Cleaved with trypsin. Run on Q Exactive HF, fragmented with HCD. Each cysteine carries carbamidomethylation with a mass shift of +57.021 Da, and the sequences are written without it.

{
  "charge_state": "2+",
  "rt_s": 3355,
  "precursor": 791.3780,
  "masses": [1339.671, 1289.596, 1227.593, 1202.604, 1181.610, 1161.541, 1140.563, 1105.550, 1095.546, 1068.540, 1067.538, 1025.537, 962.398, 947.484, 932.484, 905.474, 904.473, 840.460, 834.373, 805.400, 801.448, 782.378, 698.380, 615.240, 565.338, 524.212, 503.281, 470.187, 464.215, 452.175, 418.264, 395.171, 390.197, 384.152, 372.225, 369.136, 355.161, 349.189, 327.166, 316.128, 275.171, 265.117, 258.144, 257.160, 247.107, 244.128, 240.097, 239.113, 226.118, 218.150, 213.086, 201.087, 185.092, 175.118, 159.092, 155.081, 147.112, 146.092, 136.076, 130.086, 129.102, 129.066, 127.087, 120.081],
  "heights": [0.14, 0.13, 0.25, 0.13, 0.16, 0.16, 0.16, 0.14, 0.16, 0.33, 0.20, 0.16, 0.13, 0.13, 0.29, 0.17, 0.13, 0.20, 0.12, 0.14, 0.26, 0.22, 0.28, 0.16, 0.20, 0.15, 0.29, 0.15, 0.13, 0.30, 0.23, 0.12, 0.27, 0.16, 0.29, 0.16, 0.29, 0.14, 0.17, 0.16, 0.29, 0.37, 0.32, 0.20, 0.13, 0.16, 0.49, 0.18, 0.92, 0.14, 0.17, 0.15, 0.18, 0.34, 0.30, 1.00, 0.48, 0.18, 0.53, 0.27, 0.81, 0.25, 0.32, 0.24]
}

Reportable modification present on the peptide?
Modifications to report: none.

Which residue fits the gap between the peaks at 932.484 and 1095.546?
gap=163.062; residue=tyrosine (Y); residue mass=163.063

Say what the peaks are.
y1 +K at 147.112, y2 +Q at 275.171, y3 +D at 390.197, y4 +L at 503.281, y7 +AQV at 801.448, y8 +M at 932.484, y9 +Y at 1095.546, y1-H2O at 129.102, y1-NH3 at 130.086, y2-H2O at 257.160, y2-NH3 at 258.144, b2-H2O at 239.113, b2-NH3 at 240.097, b3-NH3 at 369.136, b4-NH3 at 470.187, b8-H2O at 962.398, p-H2O++ at 782.378, immonium Y at 136.076

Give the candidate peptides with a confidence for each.
1. QQETYMAQVLDQK - 99%

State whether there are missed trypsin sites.
The peptide contains none.

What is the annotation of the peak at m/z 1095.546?
That's y9 at m/z 1095.546, in other words the last 9 residues (YMAQVLDQK), charge 1+.